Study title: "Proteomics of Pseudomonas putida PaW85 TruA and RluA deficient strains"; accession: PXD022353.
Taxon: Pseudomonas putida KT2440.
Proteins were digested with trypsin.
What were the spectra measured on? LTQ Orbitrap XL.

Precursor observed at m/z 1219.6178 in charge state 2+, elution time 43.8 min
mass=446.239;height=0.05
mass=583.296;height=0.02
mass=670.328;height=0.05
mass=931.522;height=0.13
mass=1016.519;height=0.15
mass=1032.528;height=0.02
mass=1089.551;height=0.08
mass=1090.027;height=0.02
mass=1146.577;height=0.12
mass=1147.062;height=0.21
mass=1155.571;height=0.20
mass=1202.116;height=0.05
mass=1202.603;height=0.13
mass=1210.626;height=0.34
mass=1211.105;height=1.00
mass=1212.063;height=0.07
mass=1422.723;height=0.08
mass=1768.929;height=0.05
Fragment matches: 446.24 is y4, 583.30 is y5 +H, 670.33 is y6 +S, 1422.72 is y14, 1016.52 is b9, 1768.93 is b17, 1032.53 is b20^2 +SHA, 1089.55 is b21^2 +N, 1146.58 is b22^2 +N, 1210.63 is p-H2O^2, 1211.11 is p-NH3^2
Candidates, best first:
1. SRVC[Carbamidomethyl]QVTGKGPVTGNNISHANNK 90%
Modified residues: carbamidomethylation on C4 | Theoretical neutral mass: 2437.2244 Da | Share of listed intensity explained: 71% | From protein: Large ribosomal subunit protein bL28 (rpmB, Q88C99) | Location: 2-24 | Observed mass: 2437.221 Da | Stretches of unproven order: S1-K9, G10-I17